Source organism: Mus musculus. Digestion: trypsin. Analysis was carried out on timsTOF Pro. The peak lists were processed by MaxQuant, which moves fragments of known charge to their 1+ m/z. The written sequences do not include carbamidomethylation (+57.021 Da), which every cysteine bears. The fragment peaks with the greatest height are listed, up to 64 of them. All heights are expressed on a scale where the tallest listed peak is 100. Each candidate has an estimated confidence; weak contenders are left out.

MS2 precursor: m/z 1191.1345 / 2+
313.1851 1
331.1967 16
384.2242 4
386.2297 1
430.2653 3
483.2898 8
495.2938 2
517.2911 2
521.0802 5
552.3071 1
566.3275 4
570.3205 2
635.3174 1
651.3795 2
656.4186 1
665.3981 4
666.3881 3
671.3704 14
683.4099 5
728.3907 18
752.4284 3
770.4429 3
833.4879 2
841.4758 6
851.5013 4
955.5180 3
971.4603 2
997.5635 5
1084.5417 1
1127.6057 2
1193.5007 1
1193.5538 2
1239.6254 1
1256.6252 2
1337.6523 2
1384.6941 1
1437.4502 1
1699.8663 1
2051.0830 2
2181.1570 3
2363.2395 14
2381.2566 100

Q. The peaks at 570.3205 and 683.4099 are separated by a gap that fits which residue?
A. Here the gap is 113.0894, a match for leucine or isoleucine (L/I) with its residue mass of 113.0841.

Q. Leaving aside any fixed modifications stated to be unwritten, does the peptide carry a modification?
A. No reportable modification.

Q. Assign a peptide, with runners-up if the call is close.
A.
#1 AQLAVSLSVQQETANLGPGSVPSK, probability 99%

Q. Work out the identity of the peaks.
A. 313.1851 [b3], 331.1967 [y3], 384.2242 [b4], 430.2653 [y4], 483.2898 [b5], 517.2911 [y5], 552.3071 [b6-H2O], 570.3205 [b6], 665.3981 [b7-H2O], 666.3881 [b7-NH3], 671.3704 [y7], 683.4099 [b7], 728.3907 [y8], 752.4284 [b8-H2O], 770.4429 [b8], 841.4758 [y9], 851.5013 [b9-H2O], 955.5180 [y10], 997.5635 [b10], 1127.6057 [y12], 1239.6254 [y13-NH3], 1256.6252 [y13], 1384.6941 [y14], 2051.0830 [b21], 2381.2566 [p]